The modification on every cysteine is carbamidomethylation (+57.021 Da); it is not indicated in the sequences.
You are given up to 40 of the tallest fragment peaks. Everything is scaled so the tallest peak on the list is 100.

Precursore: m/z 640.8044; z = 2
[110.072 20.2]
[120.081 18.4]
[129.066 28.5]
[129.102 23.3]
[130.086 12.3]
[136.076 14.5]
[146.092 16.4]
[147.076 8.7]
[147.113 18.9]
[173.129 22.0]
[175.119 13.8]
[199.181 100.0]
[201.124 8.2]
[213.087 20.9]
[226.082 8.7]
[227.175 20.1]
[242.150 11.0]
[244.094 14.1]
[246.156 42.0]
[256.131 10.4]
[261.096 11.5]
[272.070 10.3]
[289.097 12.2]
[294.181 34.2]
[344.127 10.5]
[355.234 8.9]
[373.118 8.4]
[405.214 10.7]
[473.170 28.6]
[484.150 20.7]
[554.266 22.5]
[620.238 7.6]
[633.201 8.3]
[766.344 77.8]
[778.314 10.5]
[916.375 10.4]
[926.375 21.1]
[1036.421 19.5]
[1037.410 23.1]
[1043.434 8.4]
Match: LIQCPDMEFK
Est. probability: 0.99
Other contenders: none
Mods: only the fixed ones | Elemental formula: C56H89N13O17S2 | Precursor neutral mass: 1279.594 Da | Order taken from the database: P5-D6, M7-E8
Marked peaks: y1 +K at 147.113, y2 +F at 294.181, y4 +ME at 554.266, y6 +PD at 766.344, y7 +C at 926.375, b2 +LI at 227.175, b3 +Q at 355.234, y1-H2O at 129.102, y1-NH3 at 130.086, y3-H2O at 405.214, y8-H2O at 1036.421, y8-NH3 at 1037.410, a2 at 199.181, internal PD at 213.087, internal IQ at 242.150, internal QC at 289.097, internal PDM at 344.127, internal CPD at 373.118, internal PDME at 473.170, internal PDMEF at 620.238, immonium F at 120.081

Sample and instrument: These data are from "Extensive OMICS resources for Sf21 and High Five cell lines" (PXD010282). Species in the dataset: Spodoptera frugiperda and Trichoplusia ni. Conditions of this sample: strain: Sf21; material: cells; extract: tryptic peptides, high pH reversed-phase prefractionated; method: MaxQuant Andromeda peak list, HCD FTMS. Digest: trypsin. Note that fragments of known charge are reported as if singly charged.